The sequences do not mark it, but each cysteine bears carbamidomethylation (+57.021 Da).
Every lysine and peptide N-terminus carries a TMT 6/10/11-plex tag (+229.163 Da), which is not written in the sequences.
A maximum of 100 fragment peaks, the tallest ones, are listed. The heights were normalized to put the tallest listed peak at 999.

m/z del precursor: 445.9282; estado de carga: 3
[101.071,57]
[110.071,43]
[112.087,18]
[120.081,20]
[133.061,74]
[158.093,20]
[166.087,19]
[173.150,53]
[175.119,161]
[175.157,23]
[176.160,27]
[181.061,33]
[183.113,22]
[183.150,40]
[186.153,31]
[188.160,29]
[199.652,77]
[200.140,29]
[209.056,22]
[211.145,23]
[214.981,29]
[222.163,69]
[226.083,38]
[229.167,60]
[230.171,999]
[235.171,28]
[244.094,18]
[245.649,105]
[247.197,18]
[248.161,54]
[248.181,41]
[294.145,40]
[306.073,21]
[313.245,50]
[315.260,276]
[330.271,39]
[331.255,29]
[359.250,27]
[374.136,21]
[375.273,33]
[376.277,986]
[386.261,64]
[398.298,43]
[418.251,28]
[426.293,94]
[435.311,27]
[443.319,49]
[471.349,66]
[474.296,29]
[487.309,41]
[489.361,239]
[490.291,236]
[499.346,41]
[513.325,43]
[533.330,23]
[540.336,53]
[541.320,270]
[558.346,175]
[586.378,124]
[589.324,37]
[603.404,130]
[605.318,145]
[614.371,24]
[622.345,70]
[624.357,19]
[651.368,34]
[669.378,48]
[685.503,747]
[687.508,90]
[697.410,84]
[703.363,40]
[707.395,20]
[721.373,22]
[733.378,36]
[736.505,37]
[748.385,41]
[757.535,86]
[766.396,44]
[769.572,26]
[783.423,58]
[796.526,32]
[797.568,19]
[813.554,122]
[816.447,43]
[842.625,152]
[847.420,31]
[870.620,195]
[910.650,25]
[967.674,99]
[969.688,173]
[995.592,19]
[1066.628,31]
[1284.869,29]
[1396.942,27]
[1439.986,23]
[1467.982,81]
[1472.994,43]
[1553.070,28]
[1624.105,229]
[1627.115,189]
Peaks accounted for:
376.277: y(1)
489.361: y(2)
603.404: y(3)
490.291: b(2)
605.318: b(3)
733.378: b(4)
847.420: b(5)
359.250: y(1)-NH3
471.349: y(2)-H2O
586.378: y(3)-NH3
426.293: b(2)-CH4SO
541.320: b(3)-CH4SO
669.378: b(4)-CH4SO
783.423: b(5)-CH4SO
315.260: a(1)
101.071: imm Q
230.171: intact tag
Putative peptide: LM(ox)DQNLK
Confidence in the match: secure, 99%
Precursor error: -0.4 ppm
Intensity explained: 43%
Neutral mass: 1334.763 Da

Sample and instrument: Source species: Homo sapiens. Recorded for this sample: strain: iPSC line with NKX2-1 GFP and SFTPC tdTomato reporters; material: iPSC-derived alveolar epithelial type 2 cells; genotype: doxycycline-inducible KRAS G12D in AAVS1; extract: whole proteome; tmt mix: doxycycline vs vehicle. Digestion of the proteins employed trypsin. Instrument = Q Exactive HF-X. Peaks come from MaxQuant's processed lists, in which most multiply charged fragments are given as 1+.